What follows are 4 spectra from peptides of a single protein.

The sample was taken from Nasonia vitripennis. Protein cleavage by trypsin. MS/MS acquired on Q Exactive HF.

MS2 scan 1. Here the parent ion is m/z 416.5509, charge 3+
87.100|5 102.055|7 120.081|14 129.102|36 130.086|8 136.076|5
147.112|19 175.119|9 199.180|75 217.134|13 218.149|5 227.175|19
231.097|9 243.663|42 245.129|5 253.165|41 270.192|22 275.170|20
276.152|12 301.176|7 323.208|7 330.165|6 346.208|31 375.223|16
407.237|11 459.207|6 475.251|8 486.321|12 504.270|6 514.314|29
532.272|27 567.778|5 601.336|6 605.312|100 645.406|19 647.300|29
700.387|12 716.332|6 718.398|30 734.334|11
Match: LRPFSN(+0.98)GEAGAK
Posterior probability: 0.99
Annotation: 102.055 is imm. E | 120.081 is imm. F | 129.102 is y1-H2O | 130.086 is y1-NH3 | 147.112 is y1 | 175.119 is b3-H2O^2 | 218.149 is y2 | 253.165 is b2-NH3 | 270.192 is b2 | 275.170 is y3 | 301.176 is b5^2 | 346.208 is y4 | 475.251 is y5 | 486.321 is a4 | 514.314 is b4 | 532.272 is y6 | 567.778 is y11^2 | 647.300 is y7 | 734.334 is y8

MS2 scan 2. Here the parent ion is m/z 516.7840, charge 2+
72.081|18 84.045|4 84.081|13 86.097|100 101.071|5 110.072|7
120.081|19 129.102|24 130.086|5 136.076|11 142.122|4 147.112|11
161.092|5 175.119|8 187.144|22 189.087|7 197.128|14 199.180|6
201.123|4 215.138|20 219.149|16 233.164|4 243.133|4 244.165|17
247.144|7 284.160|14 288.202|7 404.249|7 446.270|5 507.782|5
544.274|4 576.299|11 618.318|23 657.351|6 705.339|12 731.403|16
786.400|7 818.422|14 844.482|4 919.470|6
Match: ITLEGN(+0.98)GSLK
Posterior probability: 0.95
Annotation: 84.045 is imm. E-H2O | 84.081 is imm. K-NH3 | 86.097 is imm. L/I | 129.102 is y1-H2O | 130.086 is y1-NH3 | 147.112 is y1 | 187.144 is a2 | 197.128 is b2-H2O | 201.123 is int(SL) | 215.138 is b2 | 243.133 is int(LE) | 404.249 is y4 | 576.299 is y6 | 705.339 is y7 | 818.422 is y8 | 919.470 is y9

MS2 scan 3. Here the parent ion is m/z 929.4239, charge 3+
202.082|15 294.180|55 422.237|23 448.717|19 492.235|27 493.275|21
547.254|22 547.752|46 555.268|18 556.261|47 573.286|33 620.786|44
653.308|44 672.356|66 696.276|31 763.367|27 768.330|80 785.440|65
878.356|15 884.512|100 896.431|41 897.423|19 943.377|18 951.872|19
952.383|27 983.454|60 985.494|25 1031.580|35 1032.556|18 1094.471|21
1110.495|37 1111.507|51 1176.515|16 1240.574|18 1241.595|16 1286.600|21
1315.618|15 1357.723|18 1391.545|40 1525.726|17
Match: LSDKEVLVFNSYC(+47.98)EQSKDC(+57.02)AQFK
Posterior probability: 0.90
Annotation: 202.082 is int(NS) | 294.180 is y2 | 422.237 is y3 | 448.717 is y7^2 | 492.235 is y8^2 | 493.275 is y4 | 547.254 is y9-H2O^2 | 547.752 is y9-NH3^2 | 555.268 is b5-H2O | 556.261 is y9^2 | 573.286 is b5 | 620.786 is y10^2 | 653.308 is y5 | 672.356 is b6 | 696.276 is y11^2 | 768.330 is y6 | 785.440 is b7 | 878.356 is y14^2 | 884.512 is b8 | 896.431 is y7 | 943.377 is y15-NH3^2 | 951.872 is y15^2 | 983.454 is y8 | 1031.580 is b9 | 1111.507 is y9 | 1240.574 is y10 | 1391.545 is y11

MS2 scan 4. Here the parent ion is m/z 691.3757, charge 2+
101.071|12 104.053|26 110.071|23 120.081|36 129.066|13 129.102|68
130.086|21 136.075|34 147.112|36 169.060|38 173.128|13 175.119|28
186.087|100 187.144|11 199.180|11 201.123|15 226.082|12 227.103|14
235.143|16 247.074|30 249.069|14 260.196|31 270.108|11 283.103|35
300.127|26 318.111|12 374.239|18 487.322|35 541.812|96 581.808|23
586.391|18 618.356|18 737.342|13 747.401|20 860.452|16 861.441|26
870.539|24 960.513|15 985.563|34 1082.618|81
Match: GQNPN(+0.98)GNLVLNLK
Posterior probability: 0.99
Annotation: 101.071 is imm. Q | 129.102 is y1-H2O | 130.086 is y1-NH3 | 147.112 is y1 | 169.060 is b2-NH3 | 186.087 is b2 | 260.196 is y2 | 270.108 is int(PN(+0.98)G) | 283.103 is b3-NH3 | 300.127 is b3 | 374.239 is y3 | 487.322 is y4 | 541.812 is y10^2 | 586.391 is y5 | 870.539 is y8 | 985.563 is y9 | 1082.618 is y10

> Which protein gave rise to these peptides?
Apolipophorins (100120378, A0A7M7G5E8).